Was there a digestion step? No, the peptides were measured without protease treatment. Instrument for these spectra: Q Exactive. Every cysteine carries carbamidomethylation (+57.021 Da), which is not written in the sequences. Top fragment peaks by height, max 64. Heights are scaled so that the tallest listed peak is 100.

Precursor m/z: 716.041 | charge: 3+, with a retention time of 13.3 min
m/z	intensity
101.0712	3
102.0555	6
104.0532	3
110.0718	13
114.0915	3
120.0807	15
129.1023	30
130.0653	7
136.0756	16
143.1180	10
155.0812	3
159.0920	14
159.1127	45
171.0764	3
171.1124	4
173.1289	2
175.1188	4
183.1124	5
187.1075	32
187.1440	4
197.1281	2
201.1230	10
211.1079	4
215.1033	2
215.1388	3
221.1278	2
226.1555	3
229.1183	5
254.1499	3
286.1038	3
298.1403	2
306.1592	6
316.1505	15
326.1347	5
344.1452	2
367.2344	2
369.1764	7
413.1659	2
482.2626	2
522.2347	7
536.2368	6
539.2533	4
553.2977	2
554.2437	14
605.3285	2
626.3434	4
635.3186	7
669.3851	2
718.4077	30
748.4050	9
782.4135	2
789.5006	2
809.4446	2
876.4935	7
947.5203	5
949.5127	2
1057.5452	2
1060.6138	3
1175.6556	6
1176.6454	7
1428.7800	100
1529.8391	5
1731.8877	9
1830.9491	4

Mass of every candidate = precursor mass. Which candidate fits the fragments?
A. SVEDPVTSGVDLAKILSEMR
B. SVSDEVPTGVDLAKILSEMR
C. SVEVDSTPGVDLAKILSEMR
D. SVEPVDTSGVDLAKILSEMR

Choice C, SVEVDSTPGVDLAKILSEMR.

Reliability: 99%
Peaks accounted for: 102.0555 -> immonium E, 104.0532 -> immonium M, 155.0812 -> internal PG, 159.1127 -> a(2), 173.1289 -> internal LS-CO, 175.1188 -> y(1), 183.1124 -> internal LS-H2O, 187.1075 -> b(2), 201.1230 -> internal LS, 211.1079 -> internal VE-H2O, 215.1033 -> internal VD, 229.1183 -> internal VE, 254.1499 -> internal PGV, 298.1403 -> b(3)-H2O, 306.1592 -> y(2), 316.1505 -> b(3), 326.1347 -> internal EVD-H2O, 344.1452 -> internal EVD, 369.1764 -> internal PGVD, 482.2626 -> internal PGVDL, 522.2347 -> y(4), 553.2977 -> internal PGVDLA, 635.3186 -> y(5), 748.4050 -> y(6), 876.4935 -> y(7), 947.5203 -> y(8), 1060.6138 -> y(9), 1175.6556 -> y(10), 1428.7800 -> y(13), 1529.8391 -> y(14), 1731.8877 -> y(16), 1830.9491 -> y(17)